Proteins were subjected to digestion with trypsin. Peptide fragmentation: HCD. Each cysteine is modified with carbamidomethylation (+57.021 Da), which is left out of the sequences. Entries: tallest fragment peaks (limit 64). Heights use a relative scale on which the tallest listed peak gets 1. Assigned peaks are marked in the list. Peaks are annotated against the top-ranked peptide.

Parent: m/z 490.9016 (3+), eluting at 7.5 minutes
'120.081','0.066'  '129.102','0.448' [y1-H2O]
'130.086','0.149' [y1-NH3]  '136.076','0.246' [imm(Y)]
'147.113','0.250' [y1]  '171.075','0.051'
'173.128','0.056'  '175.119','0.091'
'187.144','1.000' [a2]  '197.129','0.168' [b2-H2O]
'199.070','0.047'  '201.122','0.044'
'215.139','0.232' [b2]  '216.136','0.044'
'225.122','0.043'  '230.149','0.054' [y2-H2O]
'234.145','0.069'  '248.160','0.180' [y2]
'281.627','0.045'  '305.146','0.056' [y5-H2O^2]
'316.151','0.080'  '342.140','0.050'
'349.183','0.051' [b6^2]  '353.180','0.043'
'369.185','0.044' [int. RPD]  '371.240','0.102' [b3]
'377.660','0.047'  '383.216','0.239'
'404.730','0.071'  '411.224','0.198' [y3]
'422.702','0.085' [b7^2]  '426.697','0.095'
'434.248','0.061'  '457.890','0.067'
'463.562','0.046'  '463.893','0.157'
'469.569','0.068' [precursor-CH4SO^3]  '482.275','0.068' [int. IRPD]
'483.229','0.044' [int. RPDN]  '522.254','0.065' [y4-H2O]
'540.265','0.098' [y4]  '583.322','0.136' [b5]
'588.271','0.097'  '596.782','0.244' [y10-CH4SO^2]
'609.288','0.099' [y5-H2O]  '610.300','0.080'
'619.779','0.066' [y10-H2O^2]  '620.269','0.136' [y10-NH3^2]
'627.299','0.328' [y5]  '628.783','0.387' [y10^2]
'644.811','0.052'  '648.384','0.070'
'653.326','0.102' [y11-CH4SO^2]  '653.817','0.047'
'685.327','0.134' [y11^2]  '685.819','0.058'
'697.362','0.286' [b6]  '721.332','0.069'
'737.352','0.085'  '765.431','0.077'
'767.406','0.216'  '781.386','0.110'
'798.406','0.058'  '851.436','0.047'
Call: TIRPDNM[Oxidation]SEYTK
ID confidence: 0.99
Alternative assignments: none
PTMs: oxidation on M7
Chemical formula: C61H99N17O23S
Calculated mass: 1469.6820 Da
Precursor mass error: +0.6 ppm
Backbone bonds with an ion: 10 of 11
Precursor neutral mass: 1469.683 Da